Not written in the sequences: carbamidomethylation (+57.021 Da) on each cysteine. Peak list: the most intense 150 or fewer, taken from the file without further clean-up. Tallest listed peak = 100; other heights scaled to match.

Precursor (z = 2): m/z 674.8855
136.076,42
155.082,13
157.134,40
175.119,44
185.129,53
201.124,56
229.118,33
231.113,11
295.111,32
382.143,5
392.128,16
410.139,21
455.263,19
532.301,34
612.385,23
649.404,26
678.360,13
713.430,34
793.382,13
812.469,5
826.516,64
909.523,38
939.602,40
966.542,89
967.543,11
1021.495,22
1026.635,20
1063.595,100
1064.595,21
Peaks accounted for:
- 175.119: y1 +R
- 649.404: y5
- 812.469: y6 +Y
- 909.523: y7 +P
- 455.263: y7^2
- 966.542: y8 +G
- 1063.595: y9 +P
- 532.301: y9^2
- 185.129: b2 +AL
- 157.134: a2
- 155.082: internal-PG
- 136.076: immonium Y
- 967.543: y8+i
- 1064.595: y9+i
Proposed peptide: ALTPGPYTFILR (near certain)
Modifications: none
Elemental formula: C65H101N15O16
Calculated mass: 1347.7551 Da
Precursor error: +1.0 ppm
Explained intensity: 57%
Bonds covered: 7 of 11
Residues whose order the peaks leave open: A1-L2, T8-L11

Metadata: Conditions of this sample: organism: Homo sapiens (ancient); material: dental calculus; extract: demineralized, SP3 protein extraction. The protease used was trypsin. Recorded on Q Exactive.